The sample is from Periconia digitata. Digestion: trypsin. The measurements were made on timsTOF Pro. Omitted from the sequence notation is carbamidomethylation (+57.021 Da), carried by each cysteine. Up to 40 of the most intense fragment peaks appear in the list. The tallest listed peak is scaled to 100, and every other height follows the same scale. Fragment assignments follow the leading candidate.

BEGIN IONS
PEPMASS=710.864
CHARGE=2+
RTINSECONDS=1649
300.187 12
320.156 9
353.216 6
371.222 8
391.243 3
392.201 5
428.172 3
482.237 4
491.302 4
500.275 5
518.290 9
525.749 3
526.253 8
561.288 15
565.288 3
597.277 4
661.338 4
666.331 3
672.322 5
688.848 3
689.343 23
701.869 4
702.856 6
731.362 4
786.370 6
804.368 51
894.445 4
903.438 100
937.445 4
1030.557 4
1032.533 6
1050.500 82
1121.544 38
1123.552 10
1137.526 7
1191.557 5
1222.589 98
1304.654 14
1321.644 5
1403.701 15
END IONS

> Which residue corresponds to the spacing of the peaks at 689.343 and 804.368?
A difference of 115.025 is observed; it matches aspartate (D), residue mass 115.027.

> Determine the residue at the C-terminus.
Lysine [K].

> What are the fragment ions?
y(5)	561.288
y(6)	689.343
y(7)	804.368
y(8)	903.438
y(9)	1050.500
y(9) 2+	525.749
y(10)	1121.544
y(11)	1222.589
y(12)	1321.644
y(12) 2+	661.338
b(3)	300.187
b(4)	371.222
b(5)	518.290
b(10)	1030.557
y(6)-NH3	672.322
y(7)-H2O	786.370
y(12)-NH3	1304.654
b(4)-H2O	353.216
b(5)-H2O	500.275
parent-H2O 2+	701.869
int(TAF)	320.156

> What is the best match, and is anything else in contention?
VVTAFVDQGLDEK
Est. probability: 99%

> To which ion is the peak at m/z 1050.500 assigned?
m/z 1050.500 = y(9); the last 9 residues (FVDQGLDEK), charge 1+.

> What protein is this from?
uracil phosphoribosyltransferase (PDIGIT_LOCUS6367, A0A9W4UDF8), residues 214 to 226.

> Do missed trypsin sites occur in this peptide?
Count: 0.

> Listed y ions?
y5, y6, y7, y8, y9, y10, y11 and y12.